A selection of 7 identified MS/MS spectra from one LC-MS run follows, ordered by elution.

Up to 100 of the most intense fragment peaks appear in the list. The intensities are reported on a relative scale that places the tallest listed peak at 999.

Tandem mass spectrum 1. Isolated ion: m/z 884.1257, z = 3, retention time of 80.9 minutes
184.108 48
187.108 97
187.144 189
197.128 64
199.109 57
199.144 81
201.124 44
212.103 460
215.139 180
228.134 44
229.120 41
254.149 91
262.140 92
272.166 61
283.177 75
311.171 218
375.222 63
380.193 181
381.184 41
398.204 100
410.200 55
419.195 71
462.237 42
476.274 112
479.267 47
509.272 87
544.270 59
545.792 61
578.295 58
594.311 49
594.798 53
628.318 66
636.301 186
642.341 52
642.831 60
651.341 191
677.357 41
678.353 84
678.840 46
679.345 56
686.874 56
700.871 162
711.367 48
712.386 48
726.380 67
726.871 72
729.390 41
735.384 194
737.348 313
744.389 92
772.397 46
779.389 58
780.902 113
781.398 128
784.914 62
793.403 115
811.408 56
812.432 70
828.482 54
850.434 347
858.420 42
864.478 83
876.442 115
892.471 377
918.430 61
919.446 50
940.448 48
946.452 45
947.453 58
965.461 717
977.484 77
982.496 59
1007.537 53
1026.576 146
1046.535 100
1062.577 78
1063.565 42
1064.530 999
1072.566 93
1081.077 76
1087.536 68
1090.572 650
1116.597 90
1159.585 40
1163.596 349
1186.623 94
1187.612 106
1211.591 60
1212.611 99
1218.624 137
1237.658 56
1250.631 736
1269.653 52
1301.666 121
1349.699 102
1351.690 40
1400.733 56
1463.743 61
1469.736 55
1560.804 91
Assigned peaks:
y2	262.140
y3	375.222
y4	476.274
y5	636.301
y6	737.348
y7	850.434
y8	965.461
y9	1064.530
y10	1163.596
y11	1250.631
y12	1349.699
y13	1463.743
y14	1560.804
y14²⁺	780.902
y18²⁺	1007.537
y19²⁺	1081.077
y20²⁺	1116.597
y22²⁺	1218.624
b2	215.139
b4	419.195
b7	793.403
b8	892.471
b10	1090.572
b10²⁺	545.792
b11	1187.612
b11²⁺	594.311
b12	1301.666
b12²⁺	651.341
b13	1400.733
b13²⁺	700.871
b14²⁺	744.389
y8-H2O	947.453
y22-CH4SO²⁺	1186.623
b2-H2O	197.128
b3-H2O	254.149
b10-CH4SO	1026.576
b10-H2O	1072.566
b12-NH3²⁺	642.831
b14-H2O²⁺	735.384
b15-H2O²⁺	784.914
a2	187.144
a8	864.478
a10	1062.577
int. PN-CO	184.108
int. VS	187.108
int. PT	199.109
int. VV	199.144
int. DL-CO	201.124
int. PN	212.103
int. DL	229.120
int. PNV	311.171
int. PNVS	398.204
int. PTPN	410.200
int. PTPNV	509.272
y14²⁺ iso1	781.398
Shortlist: {"LTGM[Oxidation]AFRVPTPNVSVVDLTC[Carbamidomethyl]TLDK": 0.99}
Modifications: oxidation on M4 and carbamidomethylation on C20
Precursor error: +1.8 ppm
Share of listed intensity explained: 78%
Cleavages seen: 19 of 23

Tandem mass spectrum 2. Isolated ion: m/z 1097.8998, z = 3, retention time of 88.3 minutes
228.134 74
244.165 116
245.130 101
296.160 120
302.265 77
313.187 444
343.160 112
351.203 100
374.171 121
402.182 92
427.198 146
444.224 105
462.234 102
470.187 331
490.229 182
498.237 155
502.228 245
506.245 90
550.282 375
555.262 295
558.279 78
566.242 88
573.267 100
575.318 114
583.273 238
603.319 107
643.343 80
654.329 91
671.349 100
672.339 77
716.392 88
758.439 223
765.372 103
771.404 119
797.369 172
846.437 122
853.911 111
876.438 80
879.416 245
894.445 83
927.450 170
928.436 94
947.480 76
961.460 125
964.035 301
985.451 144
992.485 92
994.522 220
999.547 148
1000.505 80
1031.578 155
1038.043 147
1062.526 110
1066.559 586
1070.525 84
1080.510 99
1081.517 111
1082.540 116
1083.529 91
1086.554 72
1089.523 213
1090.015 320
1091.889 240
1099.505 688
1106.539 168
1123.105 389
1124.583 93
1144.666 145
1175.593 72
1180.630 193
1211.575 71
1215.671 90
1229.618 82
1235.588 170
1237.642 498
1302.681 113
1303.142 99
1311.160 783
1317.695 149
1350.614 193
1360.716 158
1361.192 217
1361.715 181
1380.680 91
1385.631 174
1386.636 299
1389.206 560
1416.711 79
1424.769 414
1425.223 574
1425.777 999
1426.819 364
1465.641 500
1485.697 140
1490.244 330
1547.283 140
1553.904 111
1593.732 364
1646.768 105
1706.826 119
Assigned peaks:
y9	947.480
y14²⁺	758.439
y19²⁺	994.522
y20²⁺	1038.043
y21²⁺	1066.559
y22²⁺	1123.105
y23²⁺	1180.630
y24²⁺	1237.642
y25²⁺	1311.160
y26²⁺	1360.716
y27²⁺	1389.206
y29²⁺	1490.244
b3	313.187
b4	444.224
b7	671.349
y10-NH3	1086.554
y25-NH3²⁺	1302.681
y27-NH3²⁺	1380.680
b3-NH3	296.160
b4-NH3	427.198
b5-NH3	498.237
b6-NH3	555.262
b7-NH3	654.329
precursor-H2O³⁺	1091.889
int. AGV	228.134
int. NDL	343.160
int. FNDL	490.229
Shortlist: {"QAIMAGVFNDLGSGSNVDVTVIRPGGETAIFR": 0.90}
Modifications: none
Precursor error: +1.8 ppm
Share of listed intensity explained: 33%
Cleavages seen: 13 of 31

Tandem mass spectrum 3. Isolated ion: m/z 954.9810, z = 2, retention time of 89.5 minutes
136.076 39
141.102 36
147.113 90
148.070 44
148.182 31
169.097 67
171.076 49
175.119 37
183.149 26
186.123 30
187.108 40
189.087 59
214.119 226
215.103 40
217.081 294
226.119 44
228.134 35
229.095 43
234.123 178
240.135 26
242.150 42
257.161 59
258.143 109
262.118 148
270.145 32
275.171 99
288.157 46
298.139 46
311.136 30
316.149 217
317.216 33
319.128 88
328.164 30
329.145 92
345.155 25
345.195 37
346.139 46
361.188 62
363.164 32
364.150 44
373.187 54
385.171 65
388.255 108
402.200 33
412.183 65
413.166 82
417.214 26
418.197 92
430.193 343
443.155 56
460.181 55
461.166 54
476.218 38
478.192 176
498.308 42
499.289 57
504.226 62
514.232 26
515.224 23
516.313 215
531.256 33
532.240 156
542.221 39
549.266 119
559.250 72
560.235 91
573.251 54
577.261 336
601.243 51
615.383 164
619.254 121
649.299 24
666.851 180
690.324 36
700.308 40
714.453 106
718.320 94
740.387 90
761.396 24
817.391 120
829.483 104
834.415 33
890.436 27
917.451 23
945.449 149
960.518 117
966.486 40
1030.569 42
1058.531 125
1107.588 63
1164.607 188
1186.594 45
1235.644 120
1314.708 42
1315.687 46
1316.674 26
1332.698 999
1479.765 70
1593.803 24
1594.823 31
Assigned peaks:
y1	147.113
y2	275.171
y3	388.255
y4	516.313
y5	615.383
y6	714.453
y7	829.483
y8	960.518
y9	1107.588
y10	1164.607
y11	1235.644
y12	1332.698
y12²⁺	666.851
y13	1479.765
y13²⁺	740.387
y14	1593.803
b2	217.081
b3	316.149
b4	430.193
b5	577.261
y2-H2O	257.161
y2-NH3	258.143
y4-NH3	499.289
b3-H2O	298.139
b4-H2O	412.183
b4-NH3	413.166
b5-H2O	559.250
b5-NH3	560.235
a2	189.087
a3	288.157
a4	402.200
a5	549.266
int. PA-CO	141.102
int. PA	169.097
int. VN-CO	186.123
int. DV-CO	187.108
int. VN	214.119
int. DV	215.103
int. PAG	226.119
int. VQ	228.134
int. NF-CO	234.123
int. QI	242.150
int. NF	262.118
int. DVN	329.145
int. VNF	361.188
int. FPAG	373.187
int. PAGFM	504.226
int. PAGFMD	619.254
Shortlist: {"TDVNFPAGFMDVVQIQK": 0.99}
Modifications: none
Precursor error: +1.2 ppm
Share of listed intensity explained: 70%
Cleavages seen: 15 of 16

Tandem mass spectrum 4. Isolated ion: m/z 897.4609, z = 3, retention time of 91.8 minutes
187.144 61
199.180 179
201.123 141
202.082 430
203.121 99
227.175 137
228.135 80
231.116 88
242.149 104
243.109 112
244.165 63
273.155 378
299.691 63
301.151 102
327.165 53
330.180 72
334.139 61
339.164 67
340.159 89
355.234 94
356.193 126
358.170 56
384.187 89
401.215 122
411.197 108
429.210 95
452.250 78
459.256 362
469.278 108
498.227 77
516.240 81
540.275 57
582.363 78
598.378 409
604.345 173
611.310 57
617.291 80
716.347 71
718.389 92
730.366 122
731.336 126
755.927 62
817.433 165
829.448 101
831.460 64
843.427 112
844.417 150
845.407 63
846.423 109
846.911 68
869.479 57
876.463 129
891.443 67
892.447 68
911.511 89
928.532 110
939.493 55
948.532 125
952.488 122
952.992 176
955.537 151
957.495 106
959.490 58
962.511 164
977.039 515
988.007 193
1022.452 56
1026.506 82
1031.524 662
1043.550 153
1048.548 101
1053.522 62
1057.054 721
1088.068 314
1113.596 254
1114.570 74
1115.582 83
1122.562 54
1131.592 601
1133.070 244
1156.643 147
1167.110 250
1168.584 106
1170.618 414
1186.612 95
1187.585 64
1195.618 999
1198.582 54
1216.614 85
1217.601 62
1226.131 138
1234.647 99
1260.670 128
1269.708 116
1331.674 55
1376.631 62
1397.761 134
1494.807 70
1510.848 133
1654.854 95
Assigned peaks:
y5	598.378
y5²⁺	299.691
y8	955.537
y14²⁺	846.423
y16²⁺	952.488
y17²⁺	988.007
y18²⁺	1031.524
y19²⁺	1088.068
y20²⁺	1131.592
y21²⁺	1167.110
y22²⁺	1195.618
b3	202.082
b4	301.151
b5	358.170
b6	429.210
b7	516.240
b9	716.347
y9-NH3	1053.522
y10-NH3	1216.614
y20-H2O²⁺	1122.562
y22-H2O²⁺	1186.612
b5-H2O	340.159
b6-H2O	411.197
b7-H2O	498.227
b8-H2O	611.310
a4	273.155
a6	401.215
precursor-H2O³⁺	891.443
int. VGA	228.135
y16²⁺ iso1	952.992
Shortlist: {"SGGVGASISAIVSEELYDELDAPVRR": 0.90}
Modifications: none
Precursor error: +1.9 ppm
Share of listed intensity explained: 41%
Cleavages seen: 11 of 25

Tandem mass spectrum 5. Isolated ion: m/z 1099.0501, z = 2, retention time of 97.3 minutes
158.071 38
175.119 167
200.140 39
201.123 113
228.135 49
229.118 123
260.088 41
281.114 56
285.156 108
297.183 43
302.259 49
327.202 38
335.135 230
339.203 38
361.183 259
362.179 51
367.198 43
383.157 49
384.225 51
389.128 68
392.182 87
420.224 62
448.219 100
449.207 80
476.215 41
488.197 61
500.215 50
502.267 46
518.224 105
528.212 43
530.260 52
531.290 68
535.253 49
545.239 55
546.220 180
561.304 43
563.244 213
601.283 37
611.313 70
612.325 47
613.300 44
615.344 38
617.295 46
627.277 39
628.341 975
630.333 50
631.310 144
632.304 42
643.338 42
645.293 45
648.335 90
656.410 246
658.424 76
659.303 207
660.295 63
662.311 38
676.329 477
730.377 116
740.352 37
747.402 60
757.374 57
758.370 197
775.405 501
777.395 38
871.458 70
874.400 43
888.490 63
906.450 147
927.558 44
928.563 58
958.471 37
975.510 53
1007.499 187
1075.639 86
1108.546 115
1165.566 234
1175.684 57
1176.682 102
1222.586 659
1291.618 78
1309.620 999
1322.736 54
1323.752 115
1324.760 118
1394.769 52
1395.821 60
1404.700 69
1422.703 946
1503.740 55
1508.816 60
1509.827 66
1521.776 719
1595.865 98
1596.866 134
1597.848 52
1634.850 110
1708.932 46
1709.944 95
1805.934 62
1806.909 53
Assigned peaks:
y1	175.119
y3	361.183
y5	531.290
y6	628.341
y8	906.450
y9	1007.499
y10	1108.546
y11	1165.566
y12	1222.586
y13	1309.620
y15	1521.776
y16	1634.850
y18	1805.934
b2	229.118
b3	392.182
b4	449.207
b5	563.244
b6	676.329
b7	775.405
b8	888.490
b9	975.510
b14	1422.703
y6-NH3	611.313
y13-H2O	1291.618
b5-H2O	545.239
b5-NH3	546.220
b6-NH3	659.303
b7-NH3	758.370
b8-NH3	871.458
b14-H2O	1404.700
a2	201.123
a5	535.253
a6	648.335
a7	747.402
int. NI-CO	200.140
int. NI	228.135
int. GNI	285.156
int. NIV	327.202
int. YGN	335.135
int. GNIV	384.225
int. LYGN	448.219
Shortlist: {"DLYGNIVLSGGTTMFPGIGER": 0.99}
Modifications: none
Precursor error: -1.3 ppm
Share of listed intensity explained: 71%
Cleavages seen: 17 of 20
Probably co-isolated: SGDEVLSNAFTFTAVPSAILR (2+), giving b3 260.088, b4 389.128, b5 488.197, b6 601.283, y6 656.410, y9 927.558, y11 1175.684

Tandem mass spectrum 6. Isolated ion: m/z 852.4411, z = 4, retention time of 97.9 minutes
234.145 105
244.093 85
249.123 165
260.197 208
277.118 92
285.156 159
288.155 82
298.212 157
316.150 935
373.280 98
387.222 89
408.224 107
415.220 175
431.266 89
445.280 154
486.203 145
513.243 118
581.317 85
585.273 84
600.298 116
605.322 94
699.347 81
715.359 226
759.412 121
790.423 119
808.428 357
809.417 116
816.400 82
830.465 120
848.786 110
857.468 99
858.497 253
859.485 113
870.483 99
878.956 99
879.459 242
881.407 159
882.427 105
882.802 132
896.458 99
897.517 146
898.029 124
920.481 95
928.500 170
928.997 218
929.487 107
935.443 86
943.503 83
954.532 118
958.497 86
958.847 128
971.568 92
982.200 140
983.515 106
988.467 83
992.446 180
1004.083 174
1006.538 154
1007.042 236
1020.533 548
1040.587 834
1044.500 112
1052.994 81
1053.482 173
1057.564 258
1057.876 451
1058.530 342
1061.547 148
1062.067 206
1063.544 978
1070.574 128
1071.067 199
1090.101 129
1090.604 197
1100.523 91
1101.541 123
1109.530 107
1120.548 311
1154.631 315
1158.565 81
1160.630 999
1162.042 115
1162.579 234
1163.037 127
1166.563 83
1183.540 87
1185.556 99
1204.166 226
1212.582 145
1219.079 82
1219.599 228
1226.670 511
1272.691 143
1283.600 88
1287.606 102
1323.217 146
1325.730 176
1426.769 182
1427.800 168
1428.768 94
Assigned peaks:
y2	260.197
y3	373.280
y7	858.497
y8	971.568
y15²⁺	897.517
y16²⁺	954.532
y17²⁺	1004.083
y19²⁺	1090.101
y20²⁺	1154.631
y21²⁺	1204.166
y22²⁺	1272.691
y22³⁺	848.786
y23²⁺	1323.217
y25³⁺	958.497
y26³⁺	982.200
y27³⁺	1020.533
y28³⁺	1063.544
b21²⁺	1162.042
y25-NH3²⁺	1428.768
y19²⁺ iso1	1090.604
Shortlist: {"AFEDADITHVEGDVNPVRDIEIINEELLLK": 0.99}
Modifications: none
Precursor error: +1.4 ppm
Share of listed intensity explained: 23%
Cleavages seen: 17 of 29
Probably co-isolated: SDLVQGVVGSWTVWPLAHTINFK (3+), giving b3 316.150, y3 408.224, b4 415.220, b6 600.298, y6 759.412, y9 1040.587, y10 1226.670, y11 1325.730

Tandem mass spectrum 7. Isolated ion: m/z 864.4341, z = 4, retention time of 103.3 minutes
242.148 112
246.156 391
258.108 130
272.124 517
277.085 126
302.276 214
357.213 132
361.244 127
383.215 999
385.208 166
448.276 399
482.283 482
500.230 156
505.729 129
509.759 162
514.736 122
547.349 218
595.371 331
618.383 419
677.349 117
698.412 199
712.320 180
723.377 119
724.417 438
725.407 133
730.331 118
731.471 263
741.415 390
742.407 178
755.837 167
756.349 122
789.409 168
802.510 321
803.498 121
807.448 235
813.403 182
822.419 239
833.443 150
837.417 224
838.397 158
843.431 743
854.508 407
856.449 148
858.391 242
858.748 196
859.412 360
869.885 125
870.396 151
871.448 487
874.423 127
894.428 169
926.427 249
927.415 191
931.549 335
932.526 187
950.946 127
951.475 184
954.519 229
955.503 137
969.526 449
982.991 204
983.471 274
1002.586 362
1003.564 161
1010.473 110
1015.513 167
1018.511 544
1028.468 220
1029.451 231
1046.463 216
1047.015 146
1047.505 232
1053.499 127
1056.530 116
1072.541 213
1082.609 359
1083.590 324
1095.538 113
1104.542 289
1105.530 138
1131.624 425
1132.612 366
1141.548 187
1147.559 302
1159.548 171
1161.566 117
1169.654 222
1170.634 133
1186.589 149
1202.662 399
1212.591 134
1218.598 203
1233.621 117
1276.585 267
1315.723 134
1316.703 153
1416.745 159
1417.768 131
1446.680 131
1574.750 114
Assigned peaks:
y3	361.244
y4	448.276
y5	547.349
y6	618.383
y7	731.471
y8	802.510
y9	931.549
y10	1002.586
y11	1131.624
y12	1202.662
y13	1315.723
b3	242.148
b9	730.331
b10	858.391
b12	1046.463
b13	1159.548
y19-NH3²⁺	982.991
b9-H2O	712.320
b11-H2O	927.415
b12-H2O	1028.468
b12-NH3	1029.451
b13-H2O	1141.548
int. EGA	258.108
int. AEA	272.124
int. LAEA	385.208
Shortlist: {"AIGSGSEGAQSTLQEGYSDSLTLAEAEALAVSTLK": 0.90}
Modifications: none
Precursor error: +2.1 ppm
Share of listed intensity explained: 27%
Cleavages seen: 16 of 34

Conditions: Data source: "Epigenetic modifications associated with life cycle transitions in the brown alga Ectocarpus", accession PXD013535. Material from Ectocarpus siliculosus was analysed. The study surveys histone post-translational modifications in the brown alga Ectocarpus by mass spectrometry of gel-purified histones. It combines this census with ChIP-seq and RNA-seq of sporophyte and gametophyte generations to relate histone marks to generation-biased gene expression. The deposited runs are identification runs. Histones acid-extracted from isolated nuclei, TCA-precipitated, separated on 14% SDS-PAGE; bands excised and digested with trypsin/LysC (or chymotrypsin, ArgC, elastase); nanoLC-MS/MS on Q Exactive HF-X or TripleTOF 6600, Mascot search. Experimental condition: strain: Ec32; material: histones from isolated nuclei; extract: acid-extracted histones, SDS-PAGE gel band, protease digest. Proteolysis was carried out with trypsin. The spectra come from Q Exactive HF-X, and fragmentation was by HCD.